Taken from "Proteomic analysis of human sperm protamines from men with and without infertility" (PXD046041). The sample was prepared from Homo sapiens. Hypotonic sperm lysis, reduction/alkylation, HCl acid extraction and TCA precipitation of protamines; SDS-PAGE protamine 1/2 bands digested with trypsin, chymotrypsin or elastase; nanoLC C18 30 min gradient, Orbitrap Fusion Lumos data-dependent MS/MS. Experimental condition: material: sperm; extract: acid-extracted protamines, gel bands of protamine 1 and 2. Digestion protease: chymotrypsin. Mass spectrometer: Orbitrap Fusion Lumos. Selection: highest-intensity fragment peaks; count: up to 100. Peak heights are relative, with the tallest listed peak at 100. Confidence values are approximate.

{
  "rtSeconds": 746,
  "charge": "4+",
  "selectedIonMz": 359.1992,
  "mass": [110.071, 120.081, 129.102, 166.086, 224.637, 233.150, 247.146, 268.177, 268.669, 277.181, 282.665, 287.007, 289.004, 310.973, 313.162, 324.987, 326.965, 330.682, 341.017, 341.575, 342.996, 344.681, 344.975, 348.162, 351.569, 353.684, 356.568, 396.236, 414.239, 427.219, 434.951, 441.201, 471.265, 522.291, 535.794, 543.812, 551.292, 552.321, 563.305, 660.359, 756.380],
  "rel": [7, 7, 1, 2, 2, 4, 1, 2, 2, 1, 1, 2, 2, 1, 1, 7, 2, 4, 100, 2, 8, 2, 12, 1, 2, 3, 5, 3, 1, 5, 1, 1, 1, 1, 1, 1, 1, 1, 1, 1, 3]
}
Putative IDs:
1. KRQPAPPREAHF | 90%
Elemental formula: C64H100N22O16
Calculated mass: 1432.7688 Da
Precursor mass error: -0.7 ppm
Protein match: Large ribosomal subunit protein eL21 (RPL21, P46778)
Location: 129-140
Protein's organism: Homo sapiens
Precursor neutral mass: 1432.768 Da
Order not shown by the fragments: K1-A5, P7-H11
Assignments:
ion	m/z
Imm-H	110.071
Imm-F	120.081
y(1)	166.086
b(4)-NH3++	247.146
b(2)-NH3	268.177
b(5)-NH3++	282.665
b(3)-NH3	396.236
y(7)++	427.219
b(9)-NH3++	522.291
y(6)	756.380